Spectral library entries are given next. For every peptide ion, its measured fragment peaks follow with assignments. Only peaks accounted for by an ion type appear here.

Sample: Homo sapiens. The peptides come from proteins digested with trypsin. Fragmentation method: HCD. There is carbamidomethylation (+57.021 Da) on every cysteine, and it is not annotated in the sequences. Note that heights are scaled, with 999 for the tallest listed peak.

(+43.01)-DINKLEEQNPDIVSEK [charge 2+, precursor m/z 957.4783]
* 129.1022;666 "y1-H2O"
* 130.0860;96 "y1-NH3"
* 147.1129;257 "y1"
* 189.0869;48 "int(SE-CO)"
* 201.1234;170 "int(DI-CO)"
* 213.0869;285 "int(PD)"
* 217.0816;50 "int(SE)"
* 228.1339;106 "int(IN)"
* 229.1181;188 "int(DI)"
* 243.1078;86 "int(QN)"
* 243.1343;49 "int(LE)"
* 243.1449;511 "int(NK)"
* 244.1290;85 "a2"
* 258.1085;77 "int(EQ)"
* 258.1447;263 "y2-H2O"
* 272.1240;316 "b2"
* 276.1546;119 "y2"
* 326.1707;201 "int(PDI)"
* 327.1276;50 "int(NPD)"
* 345.1769;103 "y3-H2O"
* 356.2287;166 "int(INK)"
* 363.1875;999 "y3"
* 369.1401;63 "b3-NH3"
* 386.1674;179 "b3"
* 425.2388;132 "int(PDIV)"
* 462.2553;716 "y4"
* 469.3129;73 "int(INKL)"
* 496.2515;74 "b4-H2O"
* 497.2347;151 "b4-NH3"
* 500.2358;50 "int(LEEQ)"
* 500.2732;50 "int(KLEE)"
* 564.2693;64 "b9^2+"
* 575.3381;278 "y5"
* 599.3495;70 "a5"
* 609.3347;187 "b5-H2O"
* 610.3191;154 "b5-NH3"
* 627.3459;187 "b5"
* 661.7981;74 "b11-NH3^2+"
* 690.3644;51 "y6"
* 739.3593;89 "b6-NH3"
* 756.3875;225 "b6"
* 764.8956;122 "y13^2+"
* 787.4196;888 "y7"
* 901.4636;324 "y8"
* 1012.4963;89 "y9-NH3"
* 1013.4858;103 "b8"
* 1029.5233;119 "y9"
* 1110.5078;115 "b9-NH3"
* 1127.5302;93 "b9"
* 1158.5671;324 "y10"
* 1287.6085;492 "y11"
* 1322.5950;62 "b11-NH3"
* 1339.6133;121 "b11"
* 1400.6925;446 "y12"
* 1528.7847;84 "y13"
* 1529.7860;87 "y13 iso1"
Confidence: 0.99